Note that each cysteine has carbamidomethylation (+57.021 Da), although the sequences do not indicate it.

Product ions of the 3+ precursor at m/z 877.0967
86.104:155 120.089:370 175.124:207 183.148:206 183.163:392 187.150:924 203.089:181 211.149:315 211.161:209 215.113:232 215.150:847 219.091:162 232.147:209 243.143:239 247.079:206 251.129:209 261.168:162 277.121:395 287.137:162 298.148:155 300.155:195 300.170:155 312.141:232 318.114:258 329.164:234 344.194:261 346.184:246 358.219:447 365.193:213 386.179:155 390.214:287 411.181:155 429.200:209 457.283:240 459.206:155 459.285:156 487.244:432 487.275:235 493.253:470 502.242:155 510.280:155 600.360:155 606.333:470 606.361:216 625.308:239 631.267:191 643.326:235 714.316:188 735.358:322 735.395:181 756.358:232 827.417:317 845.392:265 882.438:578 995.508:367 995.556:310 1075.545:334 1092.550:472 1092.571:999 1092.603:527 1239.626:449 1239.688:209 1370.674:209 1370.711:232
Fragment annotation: y1 at 175.124 | y2 at 232.147 | y3 at 346.184 | y4 at 493.253 | y5 at 606.333 | y6 at 735.395 | y7 at 882.438 | y8 at 995.508 | y9 at 1092.571 | y10 at 1239.626 | y11 at 1370.674 | b3 at 344.194 | b4 at 457.283 | b6 at 643.326 | b8 at 845.392 | y2-17 at 215.113 | y3-17 at 329.164 | y9-17 at 1075.545 | b5-18 at 510.280 | b6-18 at 625.308 | b7-18 at 756.358 | b8-18 at 827.417 | a2 at 187.150 | int. FE at 277.121 | int. LAD at 300.155 | int. ADM at 318.114 | int. ELAD at 429.200
Possible sequences:
#1 TIELADMAVDSLMFPLFEIFNGR (confidence 99%)
Modifications: none
Chemical formula: C120H185N27O35S2
Theoretical neutral mass: 2628.2968 Da
Intensity explained: 49%
Backbone bonds with an ion: 15 of 22
Neutral mass: 2628.268 Da
Order taken from the database: T1-E3, A5-D6, M7-A8, V9-L12

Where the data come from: Experimental condition: organism: Helicobacter pylori. Protease: trypsin.